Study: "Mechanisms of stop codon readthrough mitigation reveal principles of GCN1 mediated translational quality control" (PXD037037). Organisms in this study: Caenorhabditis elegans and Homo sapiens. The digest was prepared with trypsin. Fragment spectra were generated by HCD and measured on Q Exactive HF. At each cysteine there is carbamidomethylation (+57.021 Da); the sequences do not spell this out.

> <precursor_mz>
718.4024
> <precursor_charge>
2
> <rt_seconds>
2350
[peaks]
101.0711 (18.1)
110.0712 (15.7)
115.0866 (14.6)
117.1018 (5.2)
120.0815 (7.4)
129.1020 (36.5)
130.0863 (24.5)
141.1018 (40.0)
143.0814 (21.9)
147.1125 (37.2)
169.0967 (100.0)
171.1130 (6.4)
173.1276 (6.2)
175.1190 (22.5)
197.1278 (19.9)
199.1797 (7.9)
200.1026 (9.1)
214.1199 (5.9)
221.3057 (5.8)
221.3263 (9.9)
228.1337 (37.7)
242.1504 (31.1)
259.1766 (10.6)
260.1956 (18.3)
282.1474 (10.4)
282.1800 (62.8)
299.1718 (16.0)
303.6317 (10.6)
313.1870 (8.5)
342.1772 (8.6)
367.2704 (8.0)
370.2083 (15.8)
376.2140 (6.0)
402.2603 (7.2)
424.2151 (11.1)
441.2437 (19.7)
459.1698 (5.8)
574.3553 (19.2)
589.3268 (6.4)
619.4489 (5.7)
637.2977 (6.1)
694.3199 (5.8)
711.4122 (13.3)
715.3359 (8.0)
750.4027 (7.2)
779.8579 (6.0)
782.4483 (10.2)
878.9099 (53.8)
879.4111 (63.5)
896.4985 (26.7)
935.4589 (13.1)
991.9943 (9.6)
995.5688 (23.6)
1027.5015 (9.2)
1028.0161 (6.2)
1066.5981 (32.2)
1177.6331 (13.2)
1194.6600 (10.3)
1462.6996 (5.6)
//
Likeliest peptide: AAVQAVNAHSNILK
Match probability: 0.99
Molecular formula: C62H106N20O19; Calculated mass: 1434.7943 Da; Mass error: -2.8 ppm; Intensity explained: 41%; Bonds covered: 10 of 13; Species: Homo sapiens; Precursor neutral mass: 1434.790 Da
Fragment matches:
101.0711,immonium Q
110.0712,immonium H
115.0866,a2
129.1020,y1-H2O
130.0863,y1-NH3
143.0814,b2
147.1125,y1
242.1504,b3
260.1956,y2
299.1718,internal AVQ
370.2083,b4
424.2151,b5-NH3
441.2437,b5
574.3553,y5
589.3268,y11-NH3²⁺
711.4122,y6
782.4483,y7
896.4985,y8
995.5688,y9
1066.5981,y10
1177.6331,y11-NH3
1194.6600,y11